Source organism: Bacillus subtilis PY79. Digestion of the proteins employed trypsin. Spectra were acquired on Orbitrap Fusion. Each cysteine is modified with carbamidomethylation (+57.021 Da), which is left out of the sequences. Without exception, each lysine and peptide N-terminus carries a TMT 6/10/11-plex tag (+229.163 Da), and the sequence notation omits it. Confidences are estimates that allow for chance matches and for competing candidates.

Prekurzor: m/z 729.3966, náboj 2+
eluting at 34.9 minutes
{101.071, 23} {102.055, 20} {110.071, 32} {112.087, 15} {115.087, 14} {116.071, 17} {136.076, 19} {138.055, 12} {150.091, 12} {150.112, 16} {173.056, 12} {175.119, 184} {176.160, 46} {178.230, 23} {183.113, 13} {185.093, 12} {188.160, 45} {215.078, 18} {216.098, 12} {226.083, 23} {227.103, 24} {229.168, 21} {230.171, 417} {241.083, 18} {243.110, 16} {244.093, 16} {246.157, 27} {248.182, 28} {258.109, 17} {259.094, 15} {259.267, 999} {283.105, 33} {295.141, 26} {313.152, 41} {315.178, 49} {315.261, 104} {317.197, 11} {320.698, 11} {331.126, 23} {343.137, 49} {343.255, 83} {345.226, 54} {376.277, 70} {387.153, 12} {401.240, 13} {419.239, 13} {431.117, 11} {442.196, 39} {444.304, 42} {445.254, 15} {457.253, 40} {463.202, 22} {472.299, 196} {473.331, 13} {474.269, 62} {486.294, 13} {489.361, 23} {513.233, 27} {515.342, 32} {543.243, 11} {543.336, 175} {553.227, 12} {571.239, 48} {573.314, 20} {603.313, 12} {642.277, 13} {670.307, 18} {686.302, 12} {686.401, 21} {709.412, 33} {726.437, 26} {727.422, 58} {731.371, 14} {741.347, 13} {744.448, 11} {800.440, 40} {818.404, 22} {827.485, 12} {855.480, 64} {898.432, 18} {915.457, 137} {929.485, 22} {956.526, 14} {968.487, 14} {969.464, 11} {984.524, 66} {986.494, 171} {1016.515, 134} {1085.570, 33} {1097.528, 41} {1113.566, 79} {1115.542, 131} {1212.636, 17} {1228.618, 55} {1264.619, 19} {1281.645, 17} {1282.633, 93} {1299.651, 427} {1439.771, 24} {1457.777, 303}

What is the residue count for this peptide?
The peptide has 11 residues.

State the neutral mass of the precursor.
Computed: 1456.779 Da. Method: (m/z − 1.00728) × 2.

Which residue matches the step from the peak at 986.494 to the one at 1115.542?
The peaks are 129.048 apart, matching glutamate (E) with residue mass 129.043.

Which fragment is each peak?
- 175.12: y1
- 246.16: y2
- 345.23: y3
- 474.27: y4
- 603.31: y5
- 731.37: y6
- 818.40: y7
- 915.46: y8
- 986.49: y9
- 1115.54: y10
- 343.26: b1
- 472.30: b2
- 543.34: b3
- 727.42: b5
- 855.48: b6
- 984.52: b7
- 1113.57: b8
- 1212.64: b9
- 898.43: y8-NH3
- 968.49: y9-H2O
- 969.46: y9-NH3
- 1097.53: y10-H2O
- 709.41: b5-H2O
- 315.26: a1
- 444.30: a2
- 515.34: a3
- 827.49: a6
- 956.53: a7
- 1085.57: a8
- 1457.78: p
- 295.14: PSQ-H2O internal
- 313.15: PSQ internal
- 387.15: QEE internal
- 442.20: PSQE internal
- 571.24: PSQEE internal
- 670.31: PSQEEV internal
- 101.07: immonium Q
- 102.06: immonium E
- 112.09: immonium R-NH3
- 230.17: cleaved tag

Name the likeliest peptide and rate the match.
1. IEAPSQEEVAR [high]

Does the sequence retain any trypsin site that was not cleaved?
No site was missed.

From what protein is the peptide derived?
ATP-dependent RNA helicase DbpA (dbpA, P42305), residues 366 to 376.